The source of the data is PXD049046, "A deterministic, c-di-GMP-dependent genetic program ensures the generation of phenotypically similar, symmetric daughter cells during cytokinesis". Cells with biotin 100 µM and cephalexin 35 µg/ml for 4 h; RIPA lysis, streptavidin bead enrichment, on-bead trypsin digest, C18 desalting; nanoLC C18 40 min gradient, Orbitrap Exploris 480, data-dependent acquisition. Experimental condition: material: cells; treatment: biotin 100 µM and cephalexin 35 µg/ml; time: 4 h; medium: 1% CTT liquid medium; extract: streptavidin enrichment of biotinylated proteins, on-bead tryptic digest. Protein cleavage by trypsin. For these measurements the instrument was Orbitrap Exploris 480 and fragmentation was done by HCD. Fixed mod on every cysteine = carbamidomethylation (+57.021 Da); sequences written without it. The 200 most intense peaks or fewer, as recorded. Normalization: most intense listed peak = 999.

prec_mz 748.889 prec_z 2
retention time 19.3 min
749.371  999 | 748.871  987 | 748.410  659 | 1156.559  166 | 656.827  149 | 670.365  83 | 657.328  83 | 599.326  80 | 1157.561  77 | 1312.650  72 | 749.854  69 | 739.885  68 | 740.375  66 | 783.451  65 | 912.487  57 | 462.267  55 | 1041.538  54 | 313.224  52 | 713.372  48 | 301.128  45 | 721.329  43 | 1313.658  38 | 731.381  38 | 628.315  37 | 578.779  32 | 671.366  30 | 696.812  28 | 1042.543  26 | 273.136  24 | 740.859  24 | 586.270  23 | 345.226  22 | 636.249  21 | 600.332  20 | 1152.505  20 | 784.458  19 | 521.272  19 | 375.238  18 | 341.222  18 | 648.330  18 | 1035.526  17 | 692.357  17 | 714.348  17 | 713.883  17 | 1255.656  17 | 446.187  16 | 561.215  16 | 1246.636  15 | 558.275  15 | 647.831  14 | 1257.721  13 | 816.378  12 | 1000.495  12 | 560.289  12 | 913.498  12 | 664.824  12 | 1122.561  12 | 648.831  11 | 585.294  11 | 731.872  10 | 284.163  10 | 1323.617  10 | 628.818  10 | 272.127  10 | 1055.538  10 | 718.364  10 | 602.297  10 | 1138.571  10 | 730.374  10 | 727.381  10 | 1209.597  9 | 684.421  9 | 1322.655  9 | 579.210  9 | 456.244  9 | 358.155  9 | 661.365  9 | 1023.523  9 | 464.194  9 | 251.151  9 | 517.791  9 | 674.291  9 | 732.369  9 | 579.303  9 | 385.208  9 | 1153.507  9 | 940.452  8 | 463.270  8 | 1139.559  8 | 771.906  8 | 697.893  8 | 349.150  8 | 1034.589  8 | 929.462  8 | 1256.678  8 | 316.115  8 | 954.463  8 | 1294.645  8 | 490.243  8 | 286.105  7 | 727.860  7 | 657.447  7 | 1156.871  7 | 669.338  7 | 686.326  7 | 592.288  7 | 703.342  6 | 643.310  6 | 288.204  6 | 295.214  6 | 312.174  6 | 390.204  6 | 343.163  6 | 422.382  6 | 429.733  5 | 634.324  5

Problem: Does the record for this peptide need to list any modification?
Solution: The answer is no.

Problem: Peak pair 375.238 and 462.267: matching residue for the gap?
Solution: Gap 87.029: serine (S), residue mass 87.032.

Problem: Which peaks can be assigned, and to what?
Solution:
272.127 → GVD internal
288.204 → y2
313.224 → a4
341.222 → b4
375.238 → y3
385.208 → LGVD internal
456.244 → b5
462.267 → y4
463.270 → y4 isotope
521.272 → y9++
578.779 → y10++
585.294 → b6
599.326 → y5
600.332 → y5 isotope
628.315 → y11++
628.818 → y11++ isotope
647.831 → y12-H2O++
648.330 → y12-H2O++ isotope
648.831 → y12-H2O++ 2nd isotope
656.827 → y12++
657.328 → y12++ isotope
670.365 → y6
671.366 → y6 isotope
713.372 → y13++
739.885 → p-H2O++
740.375 → p-NH3++
783.451 → y7
784.458 → y7 isotope
912.487 → y8
913.498 → y8 isotope
1023.523 → y9-H2O
1035.526 → b10
1041.538 → y9
1042.543 → y9 isotope
1122.561 → b11
1138.571 → y10-H2O
1156.559 → y10
1157.561 → y10 isotope
1209.597 → b12
1294.645 → y12-H2O
1312.650 → y12
1313.658 → y12 isotope
1322.655 → b13

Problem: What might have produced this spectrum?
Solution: ALGVDEELAHSSIR (confidence 0.99)